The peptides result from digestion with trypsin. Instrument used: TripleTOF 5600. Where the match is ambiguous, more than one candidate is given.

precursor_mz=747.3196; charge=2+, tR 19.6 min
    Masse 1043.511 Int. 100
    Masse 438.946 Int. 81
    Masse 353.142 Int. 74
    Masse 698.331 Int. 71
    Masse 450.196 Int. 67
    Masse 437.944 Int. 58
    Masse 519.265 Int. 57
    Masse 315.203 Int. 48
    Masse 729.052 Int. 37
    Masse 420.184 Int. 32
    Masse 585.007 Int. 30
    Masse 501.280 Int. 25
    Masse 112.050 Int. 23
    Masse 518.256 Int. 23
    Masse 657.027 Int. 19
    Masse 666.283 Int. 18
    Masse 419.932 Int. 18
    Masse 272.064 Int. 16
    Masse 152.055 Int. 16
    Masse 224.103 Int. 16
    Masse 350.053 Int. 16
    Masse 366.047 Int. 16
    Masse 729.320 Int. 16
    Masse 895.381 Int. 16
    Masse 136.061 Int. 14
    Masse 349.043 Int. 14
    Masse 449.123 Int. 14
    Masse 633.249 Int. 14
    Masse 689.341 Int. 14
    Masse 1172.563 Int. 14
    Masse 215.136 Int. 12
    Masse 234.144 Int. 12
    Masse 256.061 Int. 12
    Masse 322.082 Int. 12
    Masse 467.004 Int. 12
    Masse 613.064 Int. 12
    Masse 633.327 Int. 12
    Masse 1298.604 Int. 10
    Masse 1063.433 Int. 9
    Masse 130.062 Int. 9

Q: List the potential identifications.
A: PGS[+79.9663]EPSETQWPAK
Confidence: high, 99%
Alternatives: none in contention

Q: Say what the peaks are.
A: 1043.511: y9+ | 353.142: b4-H3PO4+ | 698.331: parent-H3PO4++ | 450.196: b5-H3PO4+ | 315.203: y3+ | 501.280: y4+ | 666.283: b7-H3PO4+ | 224.103: b3-H3PO4+ | 729.320: int. PSETQW | 895.381: b9-H3PO4+ | 1172.563: y10+ | 322.082: b3+ | 1298.604: y12-H3PO4+

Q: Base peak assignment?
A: The peak at m/z 1043.511 comes from y9+, that is, the last 9 residues (PSETQWPAK), charge 1+.

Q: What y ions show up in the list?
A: y3, y4, y9 and y10.

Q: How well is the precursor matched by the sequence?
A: The theoretical value, m/z 747.3190, yields a relative error of +0.7 ppm.

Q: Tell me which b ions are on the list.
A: b3.